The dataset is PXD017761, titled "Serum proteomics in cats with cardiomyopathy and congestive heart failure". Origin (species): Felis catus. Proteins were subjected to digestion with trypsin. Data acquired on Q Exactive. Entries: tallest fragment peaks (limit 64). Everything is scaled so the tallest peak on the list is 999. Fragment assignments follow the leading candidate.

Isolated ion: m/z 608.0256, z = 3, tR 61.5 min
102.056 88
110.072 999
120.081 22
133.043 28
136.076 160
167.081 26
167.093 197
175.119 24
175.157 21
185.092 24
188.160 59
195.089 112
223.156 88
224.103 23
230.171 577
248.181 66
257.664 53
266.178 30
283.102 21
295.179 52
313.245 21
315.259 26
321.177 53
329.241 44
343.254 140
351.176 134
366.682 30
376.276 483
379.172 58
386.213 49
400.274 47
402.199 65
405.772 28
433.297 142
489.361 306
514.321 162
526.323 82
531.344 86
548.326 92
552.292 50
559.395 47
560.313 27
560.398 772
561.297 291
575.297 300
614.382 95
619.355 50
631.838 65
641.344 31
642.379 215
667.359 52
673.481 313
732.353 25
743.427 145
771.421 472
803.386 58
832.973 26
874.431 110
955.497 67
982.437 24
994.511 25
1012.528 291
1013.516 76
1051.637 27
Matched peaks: 102.056 immonium E, 110.072 immonium H, 167.081 internal PS-H2O, 167.093 internal GH-CO, 185.092 internal PS, 195.089 internal GH, 230.171 tag ion, 315.259 a1+, 343.254 b1+, 376.276 y1+, 379.172 internal PSGH, 400.274 b2+, 405.772 y5++, 489.361 y2+, 514.321 b3+, 526.323 y8++, 560.398 y3+, 575.297 b9++, 614.382 a4+, 631.838 b10++, 642.379 b4+, 667.359 b11++, 673.481 y4+, 743.427 a5+, 771.421 b5+, 955.497 b7+, 994.511 b8-H2O+, 1012.528 b8+, 1051.637 y8+
ID: [+229.1629]-LGNQEPSGHIALK[+229.1629]
ID confidence: confident, 99%
PTMs: a TMT 6/10/11-plex tag on the N-terminus and a TMT 6/10/11-plex tag on K13; Chemical formula: C75[13C]8H138N20[15N]2O23; Mass error: +1.9 ppm; Share of listed intensity explained: 74%; Bonds covered: 11 of 12; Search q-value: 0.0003; Protein: Serpin domain-containing protein (SERPINF2, A0ABI8AJH7); Residues: 60-72; Stretches of unproven order: P6-S7